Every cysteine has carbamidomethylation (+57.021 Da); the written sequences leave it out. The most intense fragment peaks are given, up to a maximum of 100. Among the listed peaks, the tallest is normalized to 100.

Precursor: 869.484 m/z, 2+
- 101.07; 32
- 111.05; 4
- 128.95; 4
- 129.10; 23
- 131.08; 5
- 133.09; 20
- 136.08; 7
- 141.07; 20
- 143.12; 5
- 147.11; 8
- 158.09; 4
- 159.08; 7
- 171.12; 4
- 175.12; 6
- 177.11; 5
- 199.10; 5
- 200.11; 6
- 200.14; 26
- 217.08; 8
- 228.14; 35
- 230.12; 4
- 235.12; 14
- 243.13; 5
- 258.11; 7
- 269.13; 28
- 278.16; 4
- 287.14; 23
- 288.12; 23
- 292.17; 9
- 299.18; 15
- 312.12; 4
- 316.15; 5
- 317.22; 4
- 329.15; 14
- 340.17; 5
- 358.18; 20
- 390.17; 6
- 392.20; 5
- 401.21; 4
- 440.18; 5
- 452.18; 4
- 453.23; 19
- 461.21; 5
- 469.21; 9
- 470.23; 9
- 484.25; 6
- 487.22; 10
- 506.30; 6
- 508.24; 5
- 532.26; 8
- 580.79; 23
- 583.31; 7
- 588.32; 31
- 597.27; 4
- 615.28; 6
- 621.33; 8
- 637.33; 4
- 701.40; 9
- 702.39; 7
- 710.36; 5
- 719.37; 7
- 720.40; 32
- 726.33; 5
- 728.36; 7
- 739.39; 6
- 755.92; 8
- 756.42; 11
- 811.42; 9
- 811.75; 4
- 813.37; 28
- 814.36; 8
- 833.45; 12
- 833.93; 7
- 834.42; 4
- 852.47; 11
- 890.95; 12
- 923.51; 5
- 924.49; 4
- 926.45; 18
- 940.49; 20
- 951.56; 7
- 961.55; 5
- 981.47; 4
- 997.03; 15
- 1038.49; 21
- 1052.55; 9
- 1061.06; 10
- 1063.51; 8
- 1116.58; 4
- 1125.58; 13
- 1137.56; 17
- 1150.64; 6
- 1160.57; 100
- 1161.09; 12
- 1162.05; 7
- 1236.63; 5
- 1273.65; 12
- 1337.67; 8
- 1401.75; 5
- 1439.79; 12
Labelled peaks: 129.10: y1-18, 136.08: imm Y, 147.11: y1, 200.14: a2, 228.14: b2, 278.16: y2, 299.18: b3, 392.20: y3, 588.32: y5, 720.40: y12(2+), 755.92: y13(2+), 756.42: y13(2+) iso1, 951.56: y8, 1150.64: b10, 1439.79: y12
Plausible peptides:
1. NIAPYEVHLIPVNMK, probability 0.99
Modified residues: none
Formula: C80H128N20O21S
Calculated mass: 1736.9284 Da
Share of listed intensity explained: 21%
Cleavages seen: 7 of 14
Measured neutral mass: 1736.953 Da
Stretches of unproven order: N1-I2, P4-V7, H8-I10, P11-V12
Further peaks fit a co-eluting peptide: GTQAEQIVDTYKIPHISTGDMFR (3+, m/z 869.78): 159.08: b2, 175.12: y1, 287.14: b3, 358.18: b4, 453.23: y3, 487.22: b5, 615.28: b6, 726.33: y6, 728.36: b7, 813.37: y7, 926.45: y8, 1063.51: y9, 1160.57: y10, 1273.65: y11, 1401.75: y12

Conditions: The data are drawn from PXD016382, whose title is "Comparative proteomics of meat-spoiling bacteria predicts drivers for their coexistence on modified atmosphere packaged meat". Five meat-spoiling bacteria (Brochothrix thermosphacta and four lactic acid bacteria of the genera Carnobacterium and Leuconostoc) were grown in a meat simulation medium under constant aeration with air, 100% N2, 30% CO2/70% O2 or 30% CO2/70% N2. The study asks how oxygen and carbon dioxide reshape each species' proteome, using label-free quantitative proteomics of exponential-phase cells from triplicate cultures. Proteolysis: trypsin. Tandem mass spectra were obtained on Q Exactive HF-X by means of HCD fragmentation.